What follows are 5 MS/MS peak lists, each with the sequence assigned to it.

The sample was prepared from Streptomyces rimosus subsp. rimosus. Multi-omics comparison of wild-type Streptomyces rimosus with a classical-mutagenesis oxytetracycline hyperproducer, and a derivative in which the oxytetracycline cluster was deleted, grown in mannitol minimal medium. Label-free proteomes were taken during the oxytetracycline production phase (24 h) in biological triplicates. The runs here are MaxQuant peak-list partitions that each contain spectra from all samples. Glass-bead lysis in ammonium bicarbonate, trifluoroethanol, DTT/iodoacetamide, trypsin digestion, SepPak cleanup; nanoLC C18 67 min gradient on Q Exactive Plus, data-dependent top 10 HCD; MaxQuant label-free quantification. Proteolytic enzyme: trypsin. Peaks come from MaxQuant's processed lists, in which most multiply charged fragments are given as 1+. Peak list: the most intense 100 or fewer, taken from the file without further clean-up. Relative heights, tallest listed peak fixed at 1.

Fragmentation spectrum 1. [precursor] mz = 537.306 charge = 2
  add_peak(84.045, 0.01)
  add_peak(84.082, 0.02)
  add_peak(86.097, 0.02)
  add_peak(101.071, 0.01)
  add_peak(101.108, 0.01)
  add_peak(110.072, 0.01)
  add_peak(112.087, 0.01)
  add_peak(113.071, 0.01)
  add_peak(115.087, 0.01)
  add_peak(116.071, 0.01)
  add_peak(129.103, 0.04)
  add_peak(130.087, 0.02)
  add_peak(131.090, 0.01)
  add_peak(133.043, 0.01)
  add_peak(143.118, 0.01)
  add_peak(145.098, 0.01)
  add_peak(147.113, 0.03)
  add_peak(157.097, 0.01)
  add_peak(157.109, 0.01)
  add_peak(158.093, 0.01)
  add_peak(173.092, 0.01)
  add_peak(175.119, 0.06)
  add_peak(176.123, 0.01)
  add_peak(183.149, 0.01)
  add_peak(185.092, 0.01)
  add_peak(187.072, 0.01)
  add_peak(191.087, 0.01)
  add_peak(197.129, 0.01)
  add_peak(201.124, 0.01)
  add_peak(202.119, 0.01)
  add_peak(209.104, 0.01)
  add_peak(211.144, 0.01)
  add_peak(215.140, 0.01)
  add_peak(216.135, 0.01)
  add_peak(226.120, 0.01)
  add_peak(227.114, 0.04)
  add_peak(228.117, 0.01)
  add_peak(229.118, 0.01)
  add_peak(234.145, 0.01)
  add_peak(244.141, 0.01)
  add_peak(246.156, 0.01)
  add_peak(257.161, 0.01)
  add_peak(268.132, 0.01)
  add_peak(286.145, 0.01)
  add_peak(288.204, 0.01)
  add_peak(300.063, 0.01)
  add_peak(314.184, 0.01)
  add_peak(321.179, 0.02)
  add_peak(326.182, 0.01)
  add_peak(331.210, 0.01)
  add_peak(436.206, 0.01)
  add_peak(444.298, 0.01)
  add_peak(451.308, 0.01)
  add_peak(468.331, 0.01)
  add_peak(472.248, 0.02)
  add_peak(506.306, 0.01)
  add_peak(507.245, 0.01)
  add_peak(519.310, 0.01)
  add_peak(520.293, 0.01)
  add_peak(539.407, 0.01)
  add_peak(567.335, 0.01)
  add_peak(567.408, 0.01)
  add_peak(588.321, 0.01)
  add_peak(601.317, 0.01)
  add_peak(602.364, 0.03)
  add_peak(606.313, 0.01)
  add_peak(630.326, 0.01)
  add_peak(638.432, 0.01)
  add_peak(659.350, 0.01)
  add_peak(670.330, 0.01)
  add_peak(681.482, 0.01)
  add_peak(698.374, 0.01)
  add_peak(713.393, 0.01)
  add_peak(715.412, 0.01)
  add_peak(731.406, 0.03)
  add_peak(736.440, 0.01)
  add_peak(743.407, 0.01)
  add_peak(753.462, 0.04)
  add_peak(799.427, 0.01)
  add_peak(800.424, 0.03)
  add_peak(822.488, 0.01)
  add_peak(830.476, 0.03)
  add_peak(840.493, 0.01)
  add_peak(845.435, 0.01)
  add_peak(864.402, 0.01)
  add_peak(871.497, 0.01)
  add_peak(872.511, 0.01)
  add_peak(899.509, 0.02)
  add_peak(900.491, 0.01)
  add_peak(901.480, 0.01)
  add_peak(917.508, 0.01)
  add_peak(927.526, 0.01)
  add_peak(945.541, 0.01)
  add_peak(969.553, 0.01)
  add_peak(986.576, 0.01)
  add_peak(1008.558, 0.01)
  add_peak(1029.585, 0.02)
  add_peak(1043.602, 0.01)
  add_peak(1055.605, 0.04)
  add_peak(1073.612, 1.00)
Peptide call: SRVEGTIGVR
Probability: 99%
Could also be: none close
Peak annotations: 1073.612 = precursor | 175.119 = y1 | 227.114 = b2-NH3 | 830.476 = y8 | 602.364 = y6 | 800.424 = b8 | 731.406 = y7 | 86.097 = imm(L/I) | 472.248 = b4 | 158.093 = y1-NH3 | 969.553 = y9-NH3 | 112.087 = imm(R-NH3) | 244.141 = b2 | 743.407 = b7 | 314.184 = y3-NH3 | 715.412 = a7 | 630.326 = b6 | 986.576 = y9 | 326.182 = b3-NH3 | 157.109 = y1-H2O | 331.210 = y3 | 257.161 = y2-NH3 | 176.123 = y1 M+1 | 84.045 = imm(E-H2O) | 228.117 = b2-NH3 M+1 | 444.298 = y4 | 713.393 = y7-H2O

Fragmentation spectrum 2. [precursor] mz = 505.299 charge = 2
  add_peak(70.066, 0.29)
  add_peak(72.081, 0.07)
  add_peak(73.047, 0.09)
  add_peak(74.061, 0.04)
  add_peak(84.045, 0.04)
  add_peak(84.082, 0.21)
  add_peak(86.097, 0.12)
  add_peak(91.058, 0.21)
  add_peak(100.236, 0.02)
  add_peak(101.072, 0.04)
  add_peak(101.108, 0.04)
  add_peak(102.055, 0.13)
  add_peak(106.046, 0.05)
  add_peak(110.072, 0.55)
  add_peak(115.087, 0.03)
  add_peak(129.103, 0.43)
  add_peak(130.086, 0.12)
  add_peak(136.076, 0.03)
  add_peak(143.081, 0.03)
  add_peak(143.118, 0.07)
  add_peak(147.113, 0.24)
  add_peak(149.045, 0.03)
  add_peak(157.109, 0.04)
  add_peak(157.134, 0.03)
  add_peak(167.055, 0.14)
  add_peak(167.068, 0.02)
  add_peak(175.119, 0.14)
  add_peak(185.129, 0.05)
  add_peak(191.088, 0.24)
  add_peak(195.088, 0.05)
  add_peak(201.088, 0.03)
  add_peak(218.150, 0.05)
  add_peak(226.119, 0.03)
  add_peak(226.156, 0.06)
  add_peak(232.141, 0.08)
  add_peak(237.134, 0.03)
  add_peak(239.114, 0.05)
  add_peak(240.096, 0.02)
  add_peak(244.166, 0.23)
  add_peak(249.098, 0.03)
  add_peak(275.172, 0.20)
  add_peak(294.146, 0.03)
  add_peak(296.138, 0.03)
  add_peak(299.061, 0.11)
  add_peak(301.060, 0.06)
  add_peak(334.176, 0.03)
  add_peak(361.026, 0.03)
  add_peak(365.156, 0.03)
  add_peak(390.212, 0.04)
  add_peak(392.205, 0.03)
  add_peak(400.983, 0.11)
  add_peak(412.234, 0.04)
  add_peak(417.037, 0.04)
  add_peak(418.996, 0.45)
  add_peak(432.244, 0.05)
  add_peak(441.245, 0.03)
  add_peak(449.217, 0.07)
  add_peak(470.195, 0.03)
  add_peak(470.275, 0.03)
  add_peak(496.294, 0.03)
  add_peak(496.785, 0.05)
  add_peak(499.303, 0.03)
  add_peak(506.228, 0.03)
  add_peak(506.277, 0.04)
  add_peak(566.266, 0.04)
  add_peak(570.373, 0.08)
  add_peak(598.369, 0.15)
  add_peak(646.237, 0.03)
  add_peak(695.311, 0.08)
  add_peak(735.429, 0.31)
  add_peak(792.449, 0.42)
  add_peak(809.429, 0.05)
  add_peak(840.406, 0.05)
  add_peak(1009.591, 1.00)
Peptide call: RQLTVHGAK
Probability: 99%
Could also be: none close
Peak annotations: 1009.591 = precursor | 110.072 = imm(H) | 129.103 = y1-H2O | 792.449 = b7 | 735.429 = b6 | 147.113 = y1 | 84.082 = imm(K-NH3) | 275.172 = y3 | 598.369 = b5 | 86.097 = imm(L/I) | 130.086 = y1-NH3 | 570.373 = a5 | 72.081 = imm(V) | 218.150 = y2 | 432.244 = b8++ | 496.785 = precursor-NH3++ | 74.061 = imm(T) | 101.072 = imm(Q) | 101.108 = imm(K) | 84.045 = imm(Q-NH3) | 412.234 = y4 | 496.294 = precursor-H2O++ | 499.303 = b4

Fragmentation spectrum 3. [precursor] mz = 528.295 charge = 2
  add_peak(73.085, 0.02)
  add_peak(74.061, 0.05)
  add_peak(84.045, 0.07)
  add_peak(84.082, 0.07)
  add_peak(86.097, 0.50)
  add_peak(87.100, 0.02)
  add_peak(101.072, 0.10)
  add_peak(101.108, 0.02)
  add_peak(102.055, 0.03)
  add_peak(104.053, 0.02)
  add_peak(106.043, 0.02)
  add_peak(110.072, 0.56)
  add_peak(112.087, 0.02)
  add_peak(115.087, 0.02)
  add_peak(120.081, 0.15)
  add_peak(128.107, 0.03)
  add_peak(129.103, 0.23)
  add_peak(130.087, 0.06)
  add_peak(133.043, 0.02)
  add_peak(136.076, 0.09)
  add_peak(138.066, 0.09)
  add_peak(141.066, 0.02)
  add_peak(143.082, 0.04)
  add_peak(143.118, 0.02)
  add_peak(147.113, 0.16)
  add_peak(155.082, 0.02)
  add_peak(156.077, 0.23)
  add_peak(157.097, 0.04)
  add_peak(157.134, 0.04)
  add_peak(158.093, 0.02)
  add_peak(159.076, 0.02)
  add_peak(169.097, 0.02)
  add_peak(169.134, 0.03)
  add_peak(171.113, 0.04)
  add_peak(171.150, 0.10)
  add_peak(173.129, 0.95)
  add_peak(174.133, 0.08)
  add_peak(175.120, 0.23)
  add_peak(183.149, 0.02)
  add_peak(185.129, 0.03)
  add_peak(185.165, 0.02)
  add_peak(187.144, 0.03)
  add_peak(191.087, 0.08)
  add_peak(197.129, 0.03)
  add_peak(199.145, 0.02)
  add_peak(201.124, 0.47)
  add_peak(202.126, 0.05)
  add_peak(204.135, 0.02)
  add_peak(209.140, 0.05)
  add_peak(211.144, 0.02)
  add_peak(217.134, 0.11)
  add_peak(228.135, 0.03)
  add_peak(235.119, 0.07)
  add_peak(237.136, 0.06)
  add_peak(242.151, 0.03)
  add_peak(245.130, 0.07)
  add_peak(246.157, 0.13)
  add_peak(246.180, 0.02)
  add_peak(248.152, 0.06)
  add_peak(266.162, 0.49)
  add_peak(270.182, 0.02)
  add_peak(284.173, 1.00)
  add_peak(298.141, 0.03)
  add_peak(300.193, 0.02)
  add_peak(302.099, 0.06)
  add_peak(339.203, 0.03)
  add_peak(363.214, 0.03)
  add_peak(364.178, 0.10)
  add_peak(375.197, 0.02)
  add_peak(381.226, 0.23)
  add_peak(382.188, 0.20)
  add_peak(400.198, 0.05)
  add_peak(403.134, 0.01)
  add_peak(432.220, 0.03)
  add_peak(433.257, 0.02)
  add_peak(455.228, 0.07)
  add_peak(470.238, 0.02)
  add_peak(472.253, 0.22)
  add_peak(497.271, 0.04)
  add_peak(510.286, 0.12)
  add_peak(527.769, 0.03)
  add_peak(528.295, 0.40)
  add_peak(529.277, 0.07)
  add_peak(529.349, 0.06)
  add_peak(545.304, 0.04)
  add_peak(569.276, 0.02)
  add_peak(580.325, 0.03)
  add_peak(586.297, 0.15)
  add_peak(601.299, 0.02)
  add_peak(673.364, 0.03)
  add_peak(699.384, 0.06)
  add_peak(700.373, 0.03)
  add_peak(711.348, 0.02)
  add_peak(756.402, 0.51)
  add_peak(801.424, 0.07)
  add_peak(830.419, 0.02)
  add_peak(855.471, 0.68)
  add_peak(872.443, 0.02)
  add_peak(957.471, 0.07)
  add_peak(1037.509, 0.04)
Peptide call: TVVGLNPEAR
Probability: 99%
Could also be: none close
Peak annotations: 173.129 = a2 | 855.471 = y8 | 756.402 = y7 | 86.097 = imm(L/I) | 201.124 = b2 | 528.295 = precursor++ | 175.120 = y1 | 129.103 = int VG-CO | 472.253 = y4 | 586.297 = y5 | 246.157 = y2 | 171.150 = int VV-CO | 174.133 = a2 M+1 | 455.228 = y4-NH3 | 84.045 = imm(E-H2O) | 699.384 = y6 | 74.061 = a1 | 202.126 = b2 M+1 | 157.097 = int VG | 171.113 = int GL | 339.203 = b4-H2O | 102.055 = imm(E) | 228.135 = int LN | 298.141 = int PEA | 87.100 = imm(L/I) M+1 | 158.093 = y1-NH3 | 143.118 = int GL-CO | 569.276 = y5-NH3 | 270.182 = int VGL | 199.145 = int VV | 112.087 = imm(R-NH3) | 300.193 = b3 | 375.197 = y3

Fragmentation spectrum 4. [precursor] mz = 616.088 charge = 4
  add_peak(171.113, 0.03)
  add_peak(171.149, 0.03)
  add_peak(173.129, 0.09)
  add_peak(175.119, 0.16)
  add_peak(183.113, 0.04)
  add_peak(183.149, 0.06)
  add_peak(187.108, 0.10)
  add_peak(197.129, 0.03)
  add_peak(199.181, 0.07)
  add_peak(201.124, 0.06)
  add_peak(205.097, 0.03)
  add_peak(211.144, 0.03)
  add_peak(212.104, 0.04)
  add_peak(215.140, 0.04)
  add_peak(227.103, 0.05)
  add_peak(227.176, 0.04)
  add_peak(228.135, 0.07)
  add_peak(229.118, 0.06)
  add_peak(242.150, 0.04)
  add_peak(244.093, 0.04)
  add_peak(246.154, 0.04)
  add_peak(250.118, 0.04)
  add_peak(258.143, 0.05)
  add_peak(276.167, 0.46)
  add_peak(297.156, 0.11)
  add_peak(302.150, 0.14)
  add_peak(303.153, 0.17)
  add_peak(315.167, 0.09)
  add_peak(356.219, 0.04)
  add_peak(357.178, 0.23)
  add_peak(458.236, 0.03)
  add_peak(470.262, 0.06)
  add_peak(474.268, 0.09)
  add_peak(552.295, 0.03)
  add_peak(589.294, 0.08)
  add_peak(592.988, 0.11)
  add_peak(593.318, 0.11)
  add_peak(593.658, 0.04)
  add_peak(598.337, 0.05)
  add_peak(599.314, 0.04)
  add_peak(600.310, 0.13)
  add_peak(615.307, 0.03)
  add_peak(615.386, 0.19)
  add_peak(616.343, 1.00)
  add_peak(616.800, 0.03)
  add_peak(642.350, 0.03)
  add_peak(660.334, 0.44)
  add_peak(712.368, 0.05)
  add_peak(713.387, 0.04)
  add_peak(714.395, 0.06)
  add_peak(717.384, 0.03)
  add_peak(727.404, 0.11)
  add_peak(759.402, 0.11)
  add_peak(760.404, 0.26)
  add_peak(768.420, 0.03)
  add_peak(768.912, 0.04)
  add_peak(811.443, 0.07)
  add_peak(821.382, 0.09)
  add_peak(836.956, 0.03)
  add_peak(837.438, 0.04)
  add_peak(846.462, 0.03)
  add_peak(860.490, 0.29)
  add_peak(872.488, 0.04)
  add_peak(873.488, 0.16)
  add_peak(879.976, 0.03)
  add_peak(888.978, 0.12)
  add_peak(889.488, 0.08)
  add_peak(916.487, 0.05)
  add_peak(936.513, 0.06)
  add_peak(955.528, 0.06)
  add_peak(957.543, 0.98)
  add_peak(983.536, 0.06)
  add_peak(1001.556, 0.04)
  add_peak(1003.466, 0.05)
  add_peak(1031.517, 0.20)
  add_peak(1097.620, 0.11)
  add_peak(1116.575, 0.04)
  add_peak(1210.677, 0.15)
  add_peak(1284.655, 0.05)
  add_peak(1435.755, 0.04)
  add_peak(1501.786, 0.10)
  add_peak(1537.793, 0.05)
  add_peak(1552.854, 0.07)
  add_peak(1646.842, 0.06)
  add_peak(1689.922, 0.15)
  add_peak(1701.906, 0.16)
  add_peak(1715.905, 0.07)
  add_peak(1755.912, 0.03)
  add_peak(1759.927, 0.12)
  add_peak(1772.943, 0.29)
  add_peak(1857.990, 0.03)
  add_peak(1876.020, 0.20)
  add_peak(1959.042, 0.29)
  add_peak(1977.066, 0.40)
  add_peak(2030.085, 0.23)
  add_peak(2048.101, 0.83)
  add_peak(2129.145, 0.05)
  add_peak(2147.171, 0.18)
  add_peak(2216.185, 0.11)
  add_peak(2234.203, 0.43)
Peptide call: AGVSVATVSHVLNETRPVRPDTR
Probability: 99%
Could also be: none close
Peak annotations: 2048.101 = y18 | 276.167 = y2 | 2234.203 = y20 | 1977.066 = y17 | 1959.042 = y17-H2O | 357.178 = int LNE | 2030.085 = y18-H2O | 1876.020 = y16 | 2147.171 = y19 | 1701.906 = b17-NH3 | 175.119 = y1 | 1689.922 = y14 | 888.978 = y15++ | 1759.927 = y15-NH3 | 2216.185 = y20-H2O | 727.404 = y12++ | 297.156 = b4-H2O | 593.318 = y15+++ M+1 | 592.988 = y15+++ | 1097.620 = y9 | 187.108 = int VS | 173.129 = int TV-CO | 315.167 = b4 | 889.488 = y15++ M+1 | 1552.854 = y13 | 811.443 = b16++ | 228.135 = b3 | 201.124 = int TV | 2129.145 = y19-H2O | 183.113 = int TV-H2O | 593.658 = y15+++ M+2 | 244.093 = int NE | 879.976 = y15-H2O++ | 197.129 = int PV | 768.420 = y13-NH3++ | 171.113 = int VA | 836.956 = y14-NH3++

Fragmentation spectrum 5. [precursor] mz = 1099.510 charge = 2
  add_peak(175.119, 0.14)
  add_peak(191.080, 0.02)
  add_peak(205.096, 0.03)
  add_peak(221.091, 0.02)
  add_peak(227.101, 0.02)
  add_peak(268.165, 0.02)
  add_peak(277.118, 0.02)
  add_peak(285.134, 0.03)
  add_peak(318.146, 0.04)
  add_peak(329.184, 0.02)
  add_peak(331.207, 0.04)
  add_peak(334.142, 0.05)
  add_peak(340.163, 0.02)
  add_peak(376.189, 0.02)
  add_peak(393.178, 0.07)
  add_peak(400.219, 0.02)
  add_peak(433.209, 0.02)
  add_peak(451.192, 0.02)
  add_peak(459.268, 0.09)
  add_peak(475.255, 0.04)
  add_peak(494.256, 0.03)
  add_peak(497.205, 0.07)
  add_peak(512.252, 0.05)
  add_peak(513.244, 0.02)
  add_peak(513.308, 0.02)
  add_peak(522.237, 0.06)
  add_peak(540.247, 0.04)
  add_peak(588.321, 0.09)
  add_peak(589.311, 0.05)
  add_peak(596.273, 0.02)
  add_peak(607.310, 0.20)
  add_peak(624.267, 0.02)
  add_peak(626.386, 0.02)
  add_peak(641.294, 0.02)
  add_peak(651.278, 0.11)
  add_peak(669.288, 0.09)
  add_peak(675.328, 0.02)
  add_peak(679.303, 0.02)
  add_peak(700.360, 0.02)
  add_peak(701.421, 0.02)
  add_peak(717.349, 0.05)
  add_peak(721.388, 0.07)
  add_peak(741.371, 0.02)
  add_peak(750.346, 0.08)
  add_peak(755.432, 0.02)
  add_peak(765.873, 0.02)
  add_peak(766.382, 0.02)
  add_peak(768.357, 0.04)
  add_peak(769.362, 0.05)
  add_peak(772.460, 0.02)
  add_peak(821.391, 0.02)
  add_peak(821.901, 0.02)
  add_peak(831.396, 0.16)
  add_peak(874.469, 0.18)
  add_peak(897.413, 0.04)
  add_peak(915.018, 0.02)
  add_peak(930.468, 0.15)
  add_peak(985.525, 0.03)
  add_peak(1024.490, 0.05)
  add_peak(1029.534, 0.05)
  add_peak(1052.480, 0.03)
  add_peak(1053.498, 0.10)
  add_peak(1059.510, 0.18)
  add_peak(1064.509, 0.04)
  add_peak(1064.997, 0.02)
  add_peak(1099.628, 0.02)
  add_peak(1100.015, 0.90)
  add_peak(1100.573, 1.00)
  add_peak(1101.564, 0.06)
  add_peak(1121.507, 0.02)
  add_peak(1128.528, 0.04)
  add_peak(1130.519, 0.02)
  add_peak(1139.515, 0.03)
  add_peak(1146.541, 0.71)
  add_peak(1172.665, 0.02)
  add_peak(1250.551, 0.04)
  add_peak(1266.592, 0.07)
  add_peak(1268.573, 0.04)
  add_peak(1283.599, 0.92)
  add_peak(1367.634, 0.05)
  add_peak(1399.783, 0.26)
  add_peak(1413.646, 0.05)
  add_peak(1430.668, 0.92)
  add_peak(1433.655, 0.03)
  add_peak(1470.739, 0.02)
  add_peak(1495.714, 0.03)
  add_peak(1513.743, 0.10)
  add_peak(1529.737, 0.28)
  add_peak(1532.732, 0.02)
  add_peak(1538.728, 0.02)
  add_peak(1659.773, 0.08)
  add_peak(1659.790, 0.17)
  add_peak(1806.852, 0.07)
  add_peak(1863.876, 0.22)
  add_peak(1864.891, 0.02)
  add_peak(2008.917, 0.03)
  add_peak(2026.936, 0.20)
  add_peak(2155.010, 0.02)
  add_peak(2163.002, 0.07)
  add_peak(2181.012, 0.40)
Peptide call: ATYGFEVFHSEVNEEQGVR
Probability: 99%
Could also be: none close
Peak annotations: 1430.668 = y12 | 1283.599 = y11 | 1146.541 = y10 | 1529.737 = y13 | 1059.510 = y9 | 831.396 = y7 | 930.468 = y8 | 175.119 = y1 | 651.278 = b6-H2O | 669.288 = b6 | 459.268 = y4 | 750.346 = b7-H2O | 393.178 = b4 | 497.205 = int YGFE | 522.237 = b5-H2O | 334.142 = int GFE | 717.349 = y6 | 512.252 = a5 | 1367.634 = b12 | 1024.490 = a9 | 1413.646 = y12-NH3 | 1268.573 = b11 | 1128.528 = y10-H2O | 331.207 = y3 | 897.413 = b8-H2O | 1250.551 = b11-H2O | 768.357 = b7 | 318.146 = b3-H2O | 540.247 = b5 | 1052.480 = b9 | 285.134 = int FH | 1139.515 = b10 | 205.096 = int GF | 2008.917 = y17-NH3 | 277.118 = int FE | 513.244 = int EVFH | 641.294 = a6 | 376.189 = int FEV | 221.091 = int YG | 1121.507 = b10-H2O | 433.209 = int GFEV